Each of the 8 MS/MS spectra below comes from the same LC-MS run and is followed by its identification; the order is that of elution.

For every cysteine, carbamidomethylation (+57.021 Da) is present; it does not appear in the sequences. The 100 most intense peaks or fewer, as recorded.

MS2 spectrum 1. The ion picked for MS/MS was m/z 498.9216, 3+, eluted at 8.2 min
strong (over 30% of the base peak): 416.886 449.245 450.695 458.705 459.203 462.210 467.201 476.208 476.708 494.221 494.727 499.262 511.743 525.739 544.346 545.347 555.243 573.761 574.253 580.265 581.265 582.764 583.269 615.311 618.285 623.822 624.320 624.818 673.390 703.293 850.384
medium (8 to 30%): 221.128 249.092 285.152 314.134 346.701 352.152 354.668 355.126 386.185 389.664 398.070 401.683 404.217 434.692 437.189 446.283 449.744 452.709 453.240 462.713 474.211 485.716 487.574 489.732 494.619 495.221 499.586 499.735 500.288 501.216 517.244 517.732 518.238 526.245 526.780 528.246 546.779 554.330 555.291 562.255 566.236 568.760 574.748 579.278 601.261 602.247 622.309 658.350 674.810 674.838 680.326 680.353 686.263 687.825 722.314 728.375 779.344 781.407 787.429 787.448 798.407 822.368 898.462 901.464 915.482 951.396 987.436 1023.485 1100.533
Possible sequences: {"TFHGHQNEVNAIK": "secure, 99%"}
Monoisotopic mass: 1493.7375 Da
Backbone bonds with an ion: 10 of 12
Ions assigned: y5+ at 544.35, y6+ at 673.39, y7+ at 787.43, y8+ at 915.48, y9++ at 526.78, y10++ at 555.29, y11++ at 623.82, b3+ at 386.19, b5+ at 580.27, b6++ at 354.67, b7+ at 822.37, b8+ at 951.40, b8++ at 476.21, b9++ at 525.74, b10++ at 582.76, b11++ at 618.29, y8-NH3+ at 898.46, y8-H2O++ at 449.25, y10-NH3++ at 546.78, y11-NH3++ at 615.31, b5-H2O+ at 562.26, b8-H2O++ at 467.20, b10-H2O++ at 573.76, b10-NH3++ at 574.25, a2+ at 221.13, int GHQN at 437.19, y8-H2O++ 13C at 449.74, b8++ 13C at 476.71, b9++ 13C at 526.25, y5+ 13C at 545.35, b10++ 13C at 583.27, y11++ 13C at 624.32, y11++ 13C2 at 624.82

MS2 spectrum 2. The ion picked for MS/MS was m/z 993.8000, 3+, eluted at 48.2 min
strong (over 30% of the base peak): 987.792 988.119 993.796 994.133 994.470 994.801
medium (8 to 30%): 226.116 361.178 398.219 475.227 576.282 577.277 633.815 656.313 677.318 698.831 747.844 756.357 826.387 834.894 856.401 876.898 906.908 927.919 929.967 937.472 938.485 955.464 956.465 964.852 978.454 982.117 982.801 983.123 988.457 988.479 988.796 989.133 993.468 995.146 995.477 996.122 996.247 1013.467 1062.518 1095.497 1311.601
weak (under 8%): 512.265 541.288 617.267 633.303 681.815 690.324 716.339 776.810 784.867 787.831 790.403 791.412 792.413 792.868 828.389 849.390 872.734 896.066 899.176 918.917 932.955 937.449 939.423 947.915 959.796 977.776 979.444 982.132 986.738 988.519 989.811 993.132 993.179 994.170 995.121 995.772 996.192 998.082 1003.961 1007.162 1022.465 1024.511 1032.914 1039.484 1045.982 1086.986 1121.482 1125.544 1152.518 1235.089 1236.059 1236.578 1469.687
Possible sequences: {"IFHNQTDVNVNNNGTGETNFITTSGER": "probable, 90%"}
Monoisotopic mass: 2978.3755 Da
Backbone bonds with an ion: 11 of 26
Ions assigned: y3+ at 361.18, y9+ at 1024.51, y10+ at 1125.54, y12+ at 1311.60, y12++ at 656.31, y14+ at 1469.69, y16++ at 849.39, y20++ at 1062.52, b3+ at 398.22, b4+ at 512.27, b7+ at 856.40, b8+ at 955.46, b12++ at 698.83, b15++ at 834.89, b17++ at 927.92, b18++ at 978.45, y11-H2O+ at 1236.58, y19-H2O++ at 1003.96, b8-H2O+ at 937.45, b10-NH3++ at 576.28, b11-NH3++ at 633.30, b12-NH3++ at 690.32, b15-NH3++ at 826.39, b17-H2O++ at 918.92, prec-H2O+++ at 987.79, prec+++ at 993.80, prec-H2O+++ 13C at 988.12, prec-H2O+++ 13C2 at 988.46, prec-H2O+++ 13C3 at 988.80, prec+++ 13C at 994.13, prec+++ 13C2 at 994.47, prec+++ 13C3 at 994.80

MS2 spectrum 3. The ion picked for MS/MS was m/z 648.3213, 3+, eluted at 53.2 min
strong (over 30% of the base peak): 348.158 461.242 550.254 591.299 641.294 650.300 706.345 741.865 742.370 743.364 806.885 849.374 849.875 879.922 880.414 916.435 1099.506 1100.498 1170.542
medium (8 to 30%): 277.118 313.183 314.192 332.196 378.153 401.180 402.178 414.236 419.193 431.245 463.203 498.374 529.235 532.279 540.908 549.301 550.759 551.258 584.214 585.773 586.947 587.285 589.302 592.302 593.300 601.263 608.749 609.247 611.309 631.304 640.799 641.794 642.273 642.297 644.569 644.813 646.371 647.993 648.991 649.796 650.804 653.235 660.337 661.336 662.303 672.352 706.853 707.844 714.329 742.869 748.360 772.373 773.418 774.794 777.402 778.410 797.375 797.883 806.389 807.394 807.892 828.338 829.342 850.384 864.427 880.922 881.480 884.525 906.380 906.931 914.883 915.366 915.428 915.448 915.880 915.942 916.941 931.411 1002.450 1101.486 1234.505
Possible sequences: {"IAFEALQAPACHENMIK": "secure, 98%"}
Monoisotopic mass: 1941.9441 Da
Backbone bonds with an ion: 9 of 16
Ions assigned: y7+ at 931.41, y8+ at 1002.45, y9+ at 1099.51, y9++ at 550.25, y10+ at 1170.54, y10++ at 585.77, y12++ at 706.35, y13++ at 741.87, y14++ at 806.39, y15++ at 879.92, y15+++ at 586.95, y16++ at 915.43, b3+ at 332.20, b4+ at 461.24, b5+ at 532.28, b7+ at 773.42, y11-H2O++ at 640.80, y11-NH3++ at 641.29, y14-H2O++ at 797.38, y16-NH3++ at 906.93, b3-H2O+ at 314.19, int AFE at 348.16, int AFEA at 419.19, y9++ 13C at 550.76, y15+++ 13C at 587.29, y11-NH3++ 13C at 641.79, y11-NH3++ 13C2 at 642.30, y12++ 13C at 706.85, y13++ 13C at 742.37, y13++ 13C2 at 742.87, y14-H2O++ 13C at 797.88
Probable second peptide in the scan: LMEMHGESYSSVTVDEK (3+, m/z 647.95): y5+ at 591.30, b5+ at 642.27, y7+ at 777.40, b7+ at 828.34, y8+ at 864.43, b8+ at 915.37

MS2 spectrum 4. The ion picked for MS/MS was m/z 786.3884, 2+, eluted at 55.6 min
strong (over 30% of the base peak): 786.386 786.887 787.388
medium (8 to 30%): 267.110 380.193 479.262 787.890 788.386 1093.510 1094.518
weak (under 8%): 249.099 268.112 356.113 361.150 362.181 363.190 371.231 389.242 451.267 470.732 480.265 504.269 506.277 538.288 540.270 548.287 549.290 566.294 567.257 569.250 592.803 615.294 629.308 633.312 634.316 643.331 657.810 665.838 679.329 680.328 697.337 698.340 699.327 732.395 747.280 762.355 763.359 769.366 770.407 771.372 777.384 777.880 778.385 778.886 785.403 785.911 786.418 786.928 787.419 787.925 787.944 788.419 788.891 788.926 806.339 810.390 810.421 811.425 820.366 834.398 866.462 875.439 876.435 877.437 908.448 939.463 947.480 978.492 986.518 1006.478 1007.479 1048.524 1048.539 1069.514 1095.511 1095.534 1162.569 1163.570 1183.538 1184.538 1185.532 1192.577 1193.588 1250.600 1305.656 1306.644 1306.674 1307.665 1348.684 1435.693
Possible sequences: {"HELVSMLEEDELK": "secure, 99%"}
Monoisotopic mass: 1570.7549 Da
Backbone bonds with an ion: 9 of 12
Ions assigned: y3+ at 389.24, y4+ at 504.27, y5+ at 633.31, y6+ at 762.36, y7+ at 875.44, y8+ at 1006.48, y9+ at 1093.51, y10+ at 1192.58, y11+ at 1305.66, b2+ at 267.11, b3+ at 380.19, b4+ at 479.26, b5+ at 566.29, b6+ at 697.34, b7+ at 810.42, b8+ at 939.46, b10+ at 1183.54, y3-H2O+ at 371.23, y5-H2O+ at 615.29, b2-H2O+ at 249.10, b3-H2O+ at 362.18, b5-H2O+ at 548.29, b6-H2O+ at 679.33, a4+ at 451.27, prec-H2O++ at 777.38, prec-NH3++ at 777.88, prec++ at 786.39, b2+ 13C at 268.11, b4+ 13C at 480.27, b5-H2O+ 13C at 549.29, y5+ 13C at 634.32, b6+ 13C at 698.34, y6+ 13C at 763.36, prec-NH3++ 13C at 778.39, prec-NH3++ 13C2 at 778.89, prec++ 13C at 786.89, prec++ 13C2 at 787.39, prec++ 13C3 at 787.89, b7+ 13C at 811.43, y7+ 13C at 876.44, y7+ 13C2 at 877.44, y8+ 13C at 1007.48, y9+ 13C at 1094.52, b10+ 13C at 1184.54, b10+ 13C2 at 1185.53

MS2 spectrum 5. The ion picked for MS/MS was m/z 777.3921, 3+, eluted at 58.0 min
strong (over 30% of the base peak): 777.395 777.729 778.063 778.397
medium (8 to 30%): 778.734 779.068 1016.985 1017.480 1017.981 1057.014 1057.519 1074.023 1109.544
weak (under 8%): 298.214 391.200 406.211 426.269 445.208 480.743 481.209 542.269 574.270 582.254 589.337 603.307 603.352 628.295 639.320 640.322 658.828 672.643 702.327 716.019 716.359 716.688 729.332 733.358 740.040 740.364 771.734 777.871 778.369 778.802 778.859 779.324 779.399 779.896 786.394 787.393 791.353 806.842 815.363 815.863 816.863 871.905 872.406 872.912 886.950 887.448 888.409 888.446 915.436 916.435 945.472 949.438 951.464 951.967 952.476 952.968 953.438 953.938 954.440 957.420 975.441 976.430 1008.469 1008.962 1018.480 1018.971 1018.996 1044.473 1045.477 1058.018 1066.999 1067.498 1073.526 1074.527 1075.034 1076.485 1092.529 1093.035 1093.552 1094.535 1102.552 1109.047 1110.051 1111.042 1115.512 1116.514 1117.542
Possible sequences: {"IAIMEVDLERAEDRAEAAEAK": "secure, 99%"}
Monoisotopic mass: 2329.1584 Da
Backbone bonds with an ion: 10 of 20
Ions assigned: y9++ at 480.74, y12++ at 658.83, y14++ at 779.90, y16++ at 886.95, y17++ at 951.46, y18++ at 1016.99, y19++ at 1073.53, y19+++ at 716.02, y20++ at 1109.05, b3+ at 298.21, b19++ at 1057.01, b20++ at 1092.53, y18-NH3++ at 1008.47, prec+++ at 777.40, y19+++ 13C at 716.36, y19+++ 13C2 at 716.69, prec+++ 13C at 777.73, prec+++ 13C2 at 778.06, prec+++ 13C3 at 778.40, y16++ 13C at 887.45, y18++ 13C at 1017.48, y18++ 13C2 at 1017.98, y18++ 13C3 at 1018.48, b19++ 13C at 1057.52, b19++ 13C2 at 1058.02, y19++ 13C at 1074.02, y19++ 13C2 at 1074.53, y19++ 13C3 at 1075.03, b20++ 13C at 1093.04, y20++ 13C at 1109.54, y20++ 13C2 at 1110.05

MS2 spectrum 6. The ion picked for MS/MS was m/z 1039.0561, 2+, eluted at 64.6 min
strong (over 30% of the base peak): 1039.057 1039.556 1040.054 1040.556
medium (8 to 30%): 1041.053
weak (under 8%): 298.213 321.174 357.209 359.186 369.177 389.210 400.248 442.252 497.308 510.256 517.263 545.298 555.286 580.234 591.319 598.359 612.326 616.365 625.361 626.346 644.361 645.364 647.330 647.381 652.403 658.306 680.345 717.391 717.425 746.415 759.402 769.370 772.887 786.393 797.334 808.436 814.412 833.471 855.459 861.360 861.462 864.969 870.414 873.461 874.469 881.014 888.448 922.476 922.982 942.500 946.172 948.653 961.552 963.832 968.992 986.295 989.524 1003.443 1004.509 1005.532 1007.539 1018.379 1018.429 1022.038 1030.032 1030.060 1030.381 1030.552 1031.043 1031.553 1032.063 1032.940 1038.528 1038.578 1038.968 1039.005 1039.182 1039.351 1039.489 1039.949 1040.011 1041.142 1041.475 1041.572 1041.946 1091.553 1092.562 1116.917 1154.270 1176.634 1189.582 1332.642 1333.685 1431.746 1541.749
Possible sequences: {"VKETSVTQISDLENVLSSK": "secure, 99%"}
Monoisotopic mass: 2076.0950 Da
Backbone bonds with an ion: 11 of 18
Ions assigned: y3+ at 321.17, y6+ at 647.38, y9+ at 1004.51, y10+ at 1091.55, y13++ at 717.39, y18++ at 989.52, b3+ at 357.21, b5+ at 545.30, b6+ at 644.36, b8+ at 873.46, b14++ at 772.89, b17++ at 922.48, y7-NH3+ at 759.40, b6-H2O+ at 626.35, b8-H2O+ at 855.46, a6+ at 616.37, prec-H2O++ at 1030.06, b8+ 13C at 874.47, b17++ 13C at 922.98, y10+ 13C at 1092.56

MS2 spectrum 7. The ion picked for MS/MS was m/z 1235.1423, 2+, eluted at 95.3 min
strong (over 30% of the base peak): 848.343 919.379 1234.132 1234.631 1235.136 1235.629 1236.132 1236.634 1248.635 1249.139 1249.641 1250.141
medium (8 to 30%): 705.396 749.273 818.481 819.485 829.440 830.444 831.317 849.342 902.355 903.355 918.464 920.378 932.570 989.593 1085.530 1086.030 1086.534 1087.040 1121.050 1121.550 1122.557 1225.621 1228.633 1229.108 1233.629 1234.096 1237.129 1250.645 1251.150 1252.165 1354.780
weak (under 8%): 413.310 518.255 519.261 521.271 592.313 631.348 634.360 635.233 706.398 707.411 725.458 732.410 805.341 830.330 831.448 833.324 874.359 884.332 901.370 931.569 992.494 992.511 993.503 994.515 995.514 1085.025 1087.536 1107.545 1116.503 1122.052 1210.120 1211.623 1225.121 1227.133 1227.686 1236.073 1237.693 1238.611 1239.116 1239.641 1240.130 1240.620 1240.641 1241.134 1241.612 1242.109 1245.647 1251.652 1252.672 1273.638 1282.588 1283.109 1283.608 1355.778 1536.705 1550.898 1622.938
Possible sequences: {"NFDEENVAPVPILIDANINMLK": "probable, 90%"}
Monoisotopic mass: 2468.2621 Da
Backbone bonds with an ion: 7 of 21
Ions assigned: y6+ at 732.41, y8+ at 918.46, y12+ at 1354.78, y14+ at 1550.90, b5+ at 635.23, b6+ at 749.27, b7+ at 848.34, b8+ at 919.38, b7-H2O+ at 830.33, b7-NH3+ at 831.32, b8-H2O+ at 901.37, b8-NH3+ at 902.36, prec++ at 1235.14, b7+ 13C at 849.34, b8-NH3+ 13C at 903.36, b8+ 13C at 920.38, prec++ 13C at 1235.63, prec++ 13C2 at 1236.13, prec++ 13C3 at 1236.63, y12+ 13C at 1355.78

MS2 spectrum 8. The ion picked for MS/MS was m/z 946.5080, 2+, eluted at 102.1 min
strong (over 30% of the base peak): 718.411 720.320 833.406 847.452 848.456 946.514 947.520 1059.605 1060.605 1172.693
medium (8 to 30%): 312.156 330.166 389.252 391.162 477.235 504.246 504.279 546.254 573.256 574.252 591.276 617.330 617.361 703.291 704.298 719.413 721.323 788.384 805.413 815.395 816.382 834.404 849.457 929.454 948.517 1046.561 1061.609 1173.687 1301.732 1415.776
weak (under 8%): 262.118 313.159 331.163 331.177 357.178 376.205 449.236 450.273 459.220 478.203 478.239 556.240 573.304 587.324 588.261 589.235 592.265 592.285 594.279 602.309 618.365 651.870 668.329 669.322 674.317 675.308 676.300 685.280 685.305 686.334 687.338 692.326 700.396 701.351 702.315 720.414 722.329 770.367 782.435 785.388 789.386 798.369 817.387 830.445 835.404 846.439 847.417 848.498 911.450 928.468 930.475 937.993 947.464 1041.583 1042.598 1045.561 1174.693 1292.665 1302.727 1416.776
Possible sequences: {"DTLFNEIIVETLDTIR": "secure, 99%"}
Monoisotopic mass: 1890.9939 Da
Backbone bonds with an ion: 10 of 15
Ions assigned: y3+ at 389.25, y4+ at 504.28, y5+ at 617.36, y6+ at 718.41, y7+ at 847.45, y9+ at 1059.61, y10+ at 1172.69, y11+ at 1301.73, y12+ at 1415.78, b3+ at 330.17, b4+ at 477.24, b5+ at 591.28, b6+ at 720.32, b7+ at 833.41, b9+ at 1045.56, y6-H2O+ at 700.40, b3-H2O+ at 312.16, b4-H2O+ at 459.22, b5-NH3+ at 574.25, b6-H2O+ at 702.32, b6-NH3+ at 703.29, b7-H2O+ at 815.40, b7-NH3+ at 816.38, b8-NH3+ at 929.45, a6+ at 692.33, a7+ at 805.41, prec-NH3++ at 937.99, int FN at 262.12, int NEI at 357.18, int FNE at 391.16, int LFNE at 504.25, b3-H2O+ 13C at 313.16, b4+ 13C at 478.24, y5+ 13C at 618.37, b6-NH3+ 13C at 704.30, y6+ 13C at 719.41, y6+ 13C2 at 720.41, b6+ 13C at 721.32, b6+ 13C2 at 722.33, b7-NH3+ 13C at 817.39, b7+ 13C at 834.40, b7+ 13C2 at 835.40, y7+ 13C at 848.46, y7+ 13C2 at 849.46, y9+ 13C at 1060.61, y9+ 13C2 at 1061.61, y10+ 13C at 1173.69, y10+ 13C2 at 1174.69, y11+ 13C at 1302.73, y12+ 13C at 1416.78

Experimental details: The sample comes from Adineta vaga. The sample: material: whole animal soluble protein extract. Protease for the digest: trypsin. The mass spectrometer was timsTOF Pro.